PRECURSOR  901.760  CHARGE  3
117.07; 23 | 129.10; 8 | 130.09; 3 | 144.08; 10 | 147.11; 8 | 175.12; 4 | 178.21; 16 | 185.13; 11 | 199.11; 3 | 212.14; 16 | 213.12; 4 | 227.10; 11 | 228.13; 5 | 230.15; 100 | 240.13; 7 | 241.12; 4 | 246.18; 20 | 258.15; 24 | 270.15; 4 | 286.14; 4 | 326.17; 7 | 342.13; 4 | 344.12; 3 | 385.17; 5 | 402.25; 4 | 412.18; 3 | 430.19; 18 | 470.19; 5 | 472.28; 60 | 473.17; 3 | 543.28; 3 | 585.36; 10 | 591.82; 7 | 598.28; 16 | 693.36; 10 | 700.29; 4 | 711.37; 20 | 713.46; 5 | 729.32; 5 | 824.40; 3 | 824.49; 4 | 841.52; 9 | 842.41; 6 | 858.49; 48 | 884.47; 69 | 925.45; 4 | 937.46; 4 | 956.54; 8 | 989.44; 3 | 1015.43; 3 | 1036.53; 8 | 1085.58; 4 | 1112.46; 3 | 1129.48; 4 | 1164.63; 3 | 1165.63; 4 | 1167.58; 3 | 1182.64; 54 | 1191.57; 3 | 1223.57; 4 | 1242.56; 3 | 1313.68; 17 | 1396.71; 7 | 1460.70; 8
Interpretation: unassigned
Precursor neutral mass: 2702.258 Da

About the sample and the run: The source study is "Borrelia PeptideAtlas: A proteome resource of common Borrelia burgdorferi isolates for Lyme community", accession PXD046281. Species of origin: Borreliella burgdorferi. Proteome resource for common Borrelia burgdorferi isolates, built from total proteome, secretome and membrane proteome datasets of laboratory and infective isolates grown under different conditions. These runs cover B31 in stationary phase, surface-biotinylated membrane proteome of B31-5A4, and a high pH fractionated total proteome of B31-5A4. Experimental condition: run type: fraction series; strain: B31-5A4; extract: total proteome, high pH reversed-phase fractionation; fraction: fraction 10.